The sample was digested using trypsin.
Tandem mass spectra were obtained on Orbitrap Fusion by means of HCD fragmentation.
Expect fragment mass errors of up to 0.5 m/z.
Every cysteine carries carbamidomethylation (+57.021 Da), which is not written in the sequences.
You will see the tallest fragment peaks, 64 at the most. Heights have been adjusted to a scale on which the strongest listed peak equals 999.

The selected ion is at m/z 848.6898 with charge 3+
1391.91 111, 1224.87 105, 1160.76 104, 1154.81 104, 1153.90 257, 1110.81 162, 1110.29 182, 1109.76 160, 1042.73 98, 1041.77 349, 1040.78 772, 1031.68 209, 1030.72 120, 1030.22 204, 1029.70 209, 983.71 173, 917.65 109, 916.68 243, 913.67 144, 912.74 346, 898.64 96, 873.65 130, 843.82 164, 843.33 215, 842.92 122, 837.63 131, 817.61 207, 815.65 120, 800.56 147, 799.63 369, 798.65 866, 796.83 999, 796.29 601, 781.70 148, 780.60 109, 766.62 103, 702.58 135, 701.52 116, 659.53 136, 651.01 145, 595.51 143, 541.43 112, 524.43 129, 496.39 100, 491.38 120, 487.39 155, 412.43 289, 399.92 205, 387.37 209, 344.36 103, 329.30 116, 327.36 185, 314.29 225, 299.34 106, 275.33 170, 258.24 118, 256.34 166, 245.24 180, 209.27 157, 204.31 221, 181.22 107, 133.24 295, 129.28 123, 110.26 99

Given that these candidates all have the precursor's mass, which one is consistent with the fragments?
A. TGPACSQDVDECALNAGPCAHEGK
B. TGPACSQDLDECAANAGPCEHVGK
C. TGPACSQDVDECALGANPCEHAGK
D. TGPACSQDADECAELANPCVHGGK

Option C: TGPACSQDVDECALGANPCEHAGK.

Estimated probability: 0.99
Marked peaks:
204.31 y2+
275.33 y3+
412.43 y4+
541.43 y5+
701.52 y6+
798.65 y7+
399.92 y7++
912.74 y8+
983.71 y9+
1040.78 y10+
1153.90 y11+
1224.87 y12+
1029.70 y19++
1109.76 y20++
796.29 y22+++
256.34 b3+
327.36 b4+
487.39 b5+
702.58 b7+
817.61 b8+
916.68 b9+
1031.68 b10+
1160.76 b11+
1391.91 b13+
524.43 y5-NH3+
780.60 y7-H2O+
898.64 b9-H2O+
110.26 imm(H)
799.63 y7+ isotope
913.67 y8+ isotope
917.65 b9+ isotope
1041.77 y10+ isotope
1154.81 y11+ isotope